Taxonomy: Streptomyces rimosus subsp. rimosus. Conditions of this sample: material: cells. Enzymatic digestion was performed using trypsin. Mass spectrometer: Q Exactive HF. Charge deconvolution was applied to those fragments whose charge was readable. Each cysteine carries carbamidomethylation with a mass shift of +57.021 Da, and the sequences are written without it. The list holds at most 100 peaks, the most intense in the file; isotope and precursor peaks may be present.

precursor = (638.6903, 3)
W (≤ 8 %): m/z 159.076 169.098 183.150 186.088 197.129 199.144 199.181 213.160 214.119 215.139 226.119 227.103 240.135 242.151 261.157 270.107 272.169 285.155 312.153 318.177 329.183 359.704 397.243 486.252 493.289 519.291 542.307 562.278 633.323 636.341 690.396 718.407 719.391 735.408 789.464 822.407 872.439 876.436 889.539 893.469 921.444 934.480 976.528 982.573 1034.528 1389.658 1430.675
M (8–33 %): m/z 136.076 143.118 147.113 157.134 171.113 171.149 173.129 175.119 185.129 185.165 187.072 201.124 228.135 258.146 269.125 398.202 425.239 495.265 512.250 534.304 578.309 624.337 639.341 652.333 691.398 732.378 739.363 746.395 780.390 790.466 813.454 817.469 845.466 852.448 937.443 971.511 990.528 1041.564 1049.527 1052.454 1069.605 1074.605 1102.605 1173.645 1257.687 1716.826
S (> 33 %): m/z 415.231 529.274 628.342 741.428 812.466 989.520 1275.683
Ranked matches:
- LAAQHGPAVSGLALVNPGNK [confident]
PTMs: none
Monoisotopic mass: 1913.0483 Da
Bonds covered: 14 of 19
Protein match: Thermostable monoacylglycerol lipase (SRIMR7_30395, A0ABY3Z827)
Position in protein: 102-121
Peaks accounted for:
* 143.118 = AV-28 internal
* 147.113 = y1
* 157.134 = a2
* 169.098 = PA internal
* 171.113 = AV internal
* 185.129 = b2
* 185.165 = LV-28 internal
* 213.160 = LV internal
* 214.119 = VN internal
* 226.119 = GPA internal
* 240.135 = AVS-18 internal
* 242.151 = GLA internal
* 258.146 = AVS internal
* 261.157 = y2
* 269.125 = NPG internal
* 318.177 = y3
* 329.183 = SGLA internal
* 398.202 = y4-17
* 415.231 = y4
* 495.265 = b11^2
* 512.250 = y5-17
* 529.274 = y5
* 578.309 = b6
* 628.342 = y6
* 718.407 = a8
* 741.428 = y7
* 746.395 = b8
* 812.466 = y8
* 817.469 = a9
* 845.466 = b9
* 971.511 = b11-18
* 982.573 = y10
* 989.520 = b11
* 990.528 = b11 13C
* 1069.605 = y11
* 1074.605 = a12
* 1102.605 = b12
* 1173.645 = b13